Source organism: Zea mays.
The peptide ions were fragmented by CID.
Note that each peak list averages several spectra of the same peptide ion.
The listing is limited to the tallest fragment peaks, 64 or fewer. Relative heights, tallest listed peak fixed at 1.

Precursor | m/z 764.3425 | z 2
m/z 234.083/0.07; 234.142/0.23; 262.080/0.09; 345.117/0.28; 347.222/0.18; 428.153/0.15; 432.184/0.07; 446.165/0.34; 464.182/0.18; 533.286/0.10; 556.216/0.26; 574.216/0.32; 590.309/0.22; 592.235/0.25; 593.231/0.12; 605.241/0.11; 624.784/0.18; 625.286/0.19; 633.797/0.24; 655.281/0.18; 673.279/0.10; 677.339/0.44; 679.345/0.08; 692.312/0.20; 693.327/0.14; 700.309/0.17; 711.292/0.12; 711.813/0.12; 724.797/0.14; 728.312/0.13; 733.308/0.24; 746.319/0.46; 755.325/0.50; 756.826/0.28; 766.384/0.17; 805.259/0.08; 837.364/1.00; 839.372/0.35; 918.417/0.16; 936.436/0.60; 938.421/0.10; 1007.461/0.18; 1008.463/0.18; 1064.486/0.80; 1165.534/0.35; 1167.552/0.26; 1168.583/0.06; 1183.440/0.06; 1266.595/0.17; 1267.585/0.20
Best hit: C(cam)TTTGAVC(cam)SGDAISK
Certainty: 99%
Intensity explained: 66%
Bond coverage: 11 of 14
Annotated peaks:
y2 234.142
y3 347.222
y5 533.286
y6 590.309
y7 677.339
y8 837.364
y9 936.436
y10 1007.461
y11 1064.486
y12 1165.534
y13 1266.595
y13(2+) 633.797
b2 262.080
b4 464.182
b6 592.235
y9-18 918.417
y13-18(2+) 624.784
y13-17(2+) 625.286
b3-18 345.117
b4-18 446.165
b6-18 574.216
b7-18 673.279
a2 234.083
parent-18(2+) 755.325
b6 M+1 593.231
y10 M+1 1008.463
y13 M+1 1267.585